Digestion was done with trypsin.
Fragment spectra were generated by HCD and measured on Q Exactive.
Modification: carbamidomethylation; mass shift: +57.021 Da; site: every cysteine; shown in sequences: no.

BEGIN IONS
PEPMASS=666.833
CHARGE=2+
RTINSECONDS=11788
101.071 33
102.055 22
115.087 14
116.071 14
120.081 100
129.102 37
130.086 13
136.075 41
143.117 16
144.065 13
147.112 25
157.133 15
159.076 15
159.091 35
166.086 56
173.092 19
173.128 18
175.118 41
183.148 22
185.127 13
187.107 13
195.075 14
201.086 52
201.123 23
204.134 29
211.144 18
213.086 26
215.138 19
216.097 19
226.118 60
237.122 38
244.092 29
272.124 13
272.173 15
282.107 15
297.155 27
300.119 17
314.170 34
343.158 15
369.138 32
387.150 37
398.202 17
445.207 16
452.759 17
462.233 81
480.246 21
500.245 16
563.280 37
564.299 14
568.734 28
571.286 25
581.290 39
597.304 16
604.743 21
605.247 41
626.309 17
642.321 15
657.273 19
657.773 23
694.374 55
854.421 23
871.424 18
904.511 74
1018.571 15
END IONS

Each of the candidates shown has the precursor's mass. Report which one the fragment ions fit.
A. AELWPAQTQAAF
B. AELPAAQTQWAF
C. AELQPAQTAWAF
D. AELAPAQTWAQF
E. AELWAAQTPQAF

E.

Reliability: 0.99
What each peak is: 101.071 [Q immonium], 102.055 [E immonium], 120.081 [F immonium], 159.091 [W immonium], 166.086 [y1], 173.092 [a2], 201.086 [b2], 237.122 [y2], 297.155 [int PQA], 314.170 [b3], 398.202 [int AQTP], 445.207 [y4-NH3], 462.233 [y4], 500.245 [b4], 563.280 [y5], 571.286 [b5], 642.321 [b6], 871.424 [b8]